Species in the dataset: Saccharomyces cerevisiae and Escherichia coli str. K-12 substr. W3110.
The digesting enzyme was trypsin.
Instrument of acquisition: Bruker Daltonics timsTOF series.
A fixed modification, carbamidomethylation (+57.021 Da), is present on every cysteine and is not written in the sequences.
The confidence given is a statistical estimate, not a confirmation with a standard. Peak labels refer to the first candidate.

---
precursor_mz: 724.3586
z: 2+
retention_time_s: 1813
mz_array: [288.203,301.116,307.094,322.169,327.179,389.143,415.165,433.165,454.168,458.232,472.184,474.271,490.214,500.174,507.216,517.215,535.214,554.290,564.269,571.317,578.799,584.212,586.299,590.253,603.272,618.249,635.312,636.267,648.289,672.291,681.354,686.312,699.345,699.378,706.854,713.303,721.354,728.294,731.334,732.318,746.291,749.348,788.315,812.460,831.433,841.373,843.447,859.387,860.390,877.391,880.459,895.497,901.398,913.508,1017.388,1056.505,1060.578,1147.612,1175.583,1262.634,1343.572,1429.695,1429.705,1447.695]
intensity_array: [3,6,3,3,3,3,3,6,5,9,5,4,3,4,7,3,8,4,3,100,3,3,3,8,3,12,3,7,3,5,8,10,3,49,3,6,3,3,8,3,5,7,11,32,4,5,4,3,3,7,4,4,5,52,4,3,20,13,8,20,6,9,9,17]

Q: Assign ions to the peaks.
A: 288.20 = y2 +RI | 474.27 = y4 +GE | 571.32 = y5 +P | 699.38 = y6 +Q | 812.46 = y7 +I | 913.51 = y8 +T | 1060.58 = y9 +F | 1147.61 = y10 +S | 1262.63 = y11 +D | 301.12 = b3 +GQD | 535.21 = b5 +SF | 636.27 = b6 +T | 749.35 = b7 +I | 554.29 = y5-NH3 | 895.50 = y8-H2O | 618.25 = b6-H2O | 731.33 = b7-H2O | 732.32 = b7-NH3 | 859.39 = b8-H2O | 507.22 = a5 | 721.35 = a7

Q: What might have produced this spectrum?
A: GQDSFTIQPGERI
Match confidence: 99%